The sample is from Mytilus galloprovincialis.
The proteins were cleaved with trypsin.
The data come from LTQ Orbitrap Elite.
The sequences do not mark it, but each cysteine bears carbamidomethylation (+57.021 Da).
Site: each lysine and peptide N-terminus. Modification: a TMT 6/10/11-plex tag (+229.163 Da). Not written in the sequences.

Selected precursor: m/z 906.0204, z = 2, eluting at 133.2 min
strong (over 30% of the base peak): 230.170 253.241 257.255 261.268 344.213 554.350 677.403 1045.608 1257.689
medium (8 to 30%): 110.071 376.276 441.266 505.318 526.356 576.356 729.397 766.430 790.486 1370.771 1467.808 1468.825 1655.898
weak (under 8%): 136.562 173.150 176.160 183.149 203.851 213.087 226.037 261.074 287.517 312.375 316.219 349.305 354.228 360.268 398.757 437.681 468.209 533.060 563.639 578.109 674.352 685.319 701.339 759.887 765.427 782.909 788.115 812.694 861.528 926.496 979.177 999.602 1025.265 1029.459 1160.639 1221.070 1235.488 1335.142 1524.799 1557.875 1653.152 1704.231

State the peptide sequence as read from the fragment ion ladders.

The precursor at m/z 906.0204, charge 2+, has a neutral mass of 1810.026 Da.

y ladder (C-terminus first), start = water + proton (19.018):
y1 376.276: +357.258 = K(+229.16)
y2 505.318: +129.042 = E
y3 576.356: +71.038 = A
y4 677.403: +101.047 = T
y5 790.486: +113.083 = L/I
y6 861.528: +71.042 = A
y8 1045.608: +184.080 = perhaps P + S (order unknown)
y9 1160.639: +115.031 = D
y10 1257.689: +97.050 = P
y11 1370.771: +113.082 = L/I
Remaining mass between the last y ion and MH+: 440.26 = perhaps N + P, after taking off the terminal +229.16 (order unknown)

b ladder (N-terminus first), start = proton (1.007):
b1 344.213: +343.206 = N with the terminal +229.16
b2 441.266: +97.053 = P
b3 554.350: +113.084 = L/I
b5 766.430: +212.080 = perhaps D + P (order unknown)

Putting the steps together: NPLPD[184.080 Da]ALTAEK. This is not a full sequence. Any L could be I.

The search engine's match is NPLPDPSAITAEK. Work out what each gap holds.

The gap of 184.080 is PS, calculated 184.085.
The peptide's calculated mass is 1810.024 Da.

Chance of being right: 99%
Assigned peaks: y1+ = 376.276; y2+ = 505.318; y3+ = 576.356; y4+ = 677.403; y5+ = 790.486; y6+ = 861.528; y8+ = 1045.608; y9+ = 1160.639; y10+ = 1257.689; y11+ = 1370.771; b1+ = 344.213; b2+ = 441.266; b3+ = 554.350; b5+ = 766.430; a1+ = 316.219; a3+ = 526.356; internal PD = 213.087; internal PDPSA = 468.209; cleaved tag = 230.170